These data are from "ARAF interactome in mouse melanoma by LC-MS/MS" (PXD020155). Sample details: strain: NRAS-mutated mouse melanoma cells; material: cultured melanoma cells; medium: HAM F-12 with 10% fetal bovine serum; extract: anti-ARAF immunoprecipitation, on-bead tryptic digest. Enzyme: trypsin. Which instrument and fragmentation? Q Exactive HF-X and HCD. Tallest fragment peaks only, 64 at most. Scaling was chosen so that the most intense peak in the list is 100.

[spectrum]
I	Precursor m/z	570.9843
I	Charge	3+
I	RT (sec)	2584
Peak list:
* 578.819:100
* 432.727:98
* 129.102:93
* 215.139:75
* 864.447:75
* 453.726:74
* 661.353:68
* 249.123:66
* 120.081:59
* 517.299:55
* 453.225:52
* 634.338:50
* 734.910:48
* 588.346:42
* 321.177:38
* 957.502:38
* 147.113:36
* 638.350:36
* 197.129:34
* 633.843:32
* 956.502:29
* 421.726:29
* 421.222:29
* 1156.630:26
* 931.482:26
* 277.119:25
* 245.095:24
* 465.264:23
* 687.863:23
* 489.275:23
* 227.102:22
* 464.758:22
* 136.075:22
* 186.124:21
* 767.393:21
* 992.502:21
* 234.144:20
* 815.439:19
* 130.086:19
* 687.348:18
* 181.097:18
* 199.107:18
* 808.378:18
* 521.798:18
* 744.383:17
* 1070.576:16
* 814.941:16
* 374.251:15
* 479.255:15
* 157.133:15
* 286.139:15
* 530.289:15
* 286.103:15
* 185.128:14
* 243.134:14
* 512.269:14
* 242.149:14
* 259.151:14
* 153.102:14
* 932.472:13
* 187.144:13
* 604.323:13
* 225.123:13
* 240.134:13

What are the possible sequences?
ELALQPKDDIVDRAK
Posterior probability: 99%
Other possibilities: none close

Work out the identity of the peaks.
578.819 [y(10)^2+], 129.102 [y(1)-18], 215.139 [a(2)], 634.338 [y(11)-17^2+], 734.910 [y(13)^2+], 588.346 [y(5)], 147.113 [y(1)], 633.843 [y(11)-18^2+], 1156.630 [y(10)], 931.482 [y(8)], 489.275 [y(4)], 992.502 [b(9)-18], 130.086 [y(1)-17], 374.251 [y(3)], 530.289 [y(9)^2+], 243.134 [b(2)], 225.123 [b(2)-18]
Another precursor seems to contribute: GKEKEVDGLLTSDPM[Oxidation]GSPVSSK (4+), giving 186.124 [b(2)], 234.144 [y(2)], 321.177 [y(3)], 517.299 [y(5)], 661.353 [y(7)], 956.502 [b(9)]